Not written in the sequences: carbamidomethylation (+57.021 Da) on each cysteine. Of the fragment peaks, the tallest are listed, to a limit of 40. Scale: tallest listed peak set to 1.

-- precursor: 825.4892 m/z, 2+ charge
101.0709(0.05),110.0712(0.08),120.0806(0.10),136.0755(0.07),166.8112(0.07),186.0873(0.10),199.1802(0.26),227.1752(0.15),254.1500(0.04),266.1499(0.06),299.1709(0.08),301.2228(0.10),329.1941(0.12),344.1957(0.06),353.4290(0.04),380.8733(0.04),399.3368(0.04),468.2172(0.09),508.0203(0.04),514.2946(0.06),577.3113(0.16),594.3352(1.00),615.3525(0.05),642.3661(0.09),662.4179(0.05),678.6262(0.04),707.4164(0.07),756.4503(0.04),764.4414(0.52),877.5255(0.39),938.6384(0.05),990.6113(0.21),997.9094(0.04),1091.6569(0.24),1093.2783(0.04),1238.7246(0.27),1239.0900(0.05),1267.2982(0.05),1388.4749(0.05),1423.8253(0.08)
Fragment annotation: imm. Q (101.0709) | imm. F (120.0806) | GQ internal (186.0873) | a2 (199.1802) | b2 (227.1752) | PPA internal (266.1499) | LGQ internal (299.1709) | y3 (329.1941) | y6-NH3 (577.3113) | y6 (594.3352) | b6-H2O (642.3661) | y7 (707.4164) | y8 (764.4414) | y9 (877.5255) | y10 (990.6113) | y11 (1091.6569) | y12 (1238.7246)
Peptide candidates:
1. LLGQFTLIGIPPAPRG (99%)
Modifications: none; Molecular formula: C78H128N20O19; Cleavages seen: 9 of 15; Protein match: Stress-70 protein, mitochondrial (HSPA9, P38646); Stretches of unproven order: G3-Q4, P11-A13, P14-G16

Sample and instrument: Organism of origin: Homo sapiens. Sample conditions: clinical group: histologically normal; time: adult; material: liver; extract: SDS-PAGE gel protein fractionation; method: gel fractionation, LTQ Orbitrap Velos; fraction: 22. The experiment used HCD for fragmentation.